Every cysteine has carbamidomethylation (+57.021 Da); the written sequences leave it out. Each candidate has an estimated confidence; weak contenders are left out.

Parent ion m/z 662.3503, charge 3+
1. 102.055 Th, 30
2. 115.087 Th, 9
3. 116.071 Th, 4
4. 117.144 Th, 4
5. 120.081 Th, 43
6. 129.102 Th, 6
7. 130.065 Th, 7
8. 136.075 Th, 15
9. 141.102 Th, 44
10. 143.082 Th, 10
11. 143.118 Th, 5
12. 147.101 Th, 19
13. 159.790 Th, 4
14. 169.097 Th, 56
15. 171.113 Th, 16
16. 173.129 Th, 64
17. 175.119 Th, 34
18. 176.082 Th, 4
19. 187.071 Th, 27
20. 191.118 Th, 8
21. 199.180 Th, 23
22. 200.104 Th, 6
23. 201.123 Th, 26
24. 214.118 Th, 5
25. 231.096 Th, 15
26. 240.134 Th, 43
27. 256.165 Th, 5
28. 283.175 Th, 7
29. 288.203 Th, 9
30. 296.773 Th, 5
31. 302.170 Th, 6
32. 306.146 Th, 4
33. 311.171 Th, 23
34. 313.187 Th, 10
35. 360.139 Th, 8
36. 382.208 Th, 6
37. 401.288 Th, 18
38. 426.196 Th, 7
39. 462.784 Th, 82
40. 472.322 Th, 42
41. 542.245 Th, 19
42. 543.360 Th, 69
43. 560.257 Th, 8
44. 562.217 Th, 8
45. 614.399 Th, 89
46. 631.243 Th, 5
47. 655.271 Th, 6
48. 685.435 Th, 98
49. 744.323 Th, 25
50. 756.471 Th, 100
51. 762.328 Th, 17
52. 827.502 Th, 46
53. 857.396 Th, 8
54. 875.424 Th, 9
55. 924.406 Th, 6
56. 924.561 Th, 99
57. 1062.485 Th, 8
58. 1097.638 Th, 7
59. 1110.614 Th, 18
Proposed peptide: SLTEEMALGEPAAAAAALLR, probability 99%
Modifications: none
Elemental formula: C85H145N23O29S
Bonds covered: 15 of 19
Stretches of unproven order: S1-L2, M6-A7, G9-E10
Marked peaks:
- imm E, 102.055
- int AA-CO, 115.087
- int PA-CO, 141.102
- int AA, 143.082
- int LG-CO, 143.118
- int PA, 169.097
- int LG, 171.113
- a2, 173.129
- y1, 175.119
- int GE, 187.071
- b2, 201.123
- int AAA, 214.118
- int TE, 231.096
- int PAA, 240.134
- int AAL, 256.165
- y2, 288.203
- b3, 302.170
- int PAAA, 311.171
- int TEE, 360.139
- int PAAAA, 382.208
- y3, 401.288
- y10^2, 462.784
- y4, 472.322
- b5-H2O, 542.245
- y5, 543.360
- b5, 560.257
- y6, 614.399
- y7, 685.435
- b7-H2O, 744.323
- y8, 756.471
- b7, 762.328
- y9, 827.502
- b8, 875.424
- y10, 924.561

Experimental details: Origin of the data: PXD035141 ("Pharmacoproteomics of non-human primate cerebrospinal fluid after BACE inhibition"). The biological material was derived from Macaca mulatta. CSF (50 µL) digested with LysC and trypsin by FASP, desalted on C18 STAGE tips. 1 µg peptides on EASY-nLC 1000, 50 cm C18 column, 270 min gradient, Q Exactive, top 10 fragmentation, label-free quantification. Sample details: material: cerebrospinal fluid. The proteins had been digested by trypsin. Fragmentation by HCD; spectra measured on Q Exactive.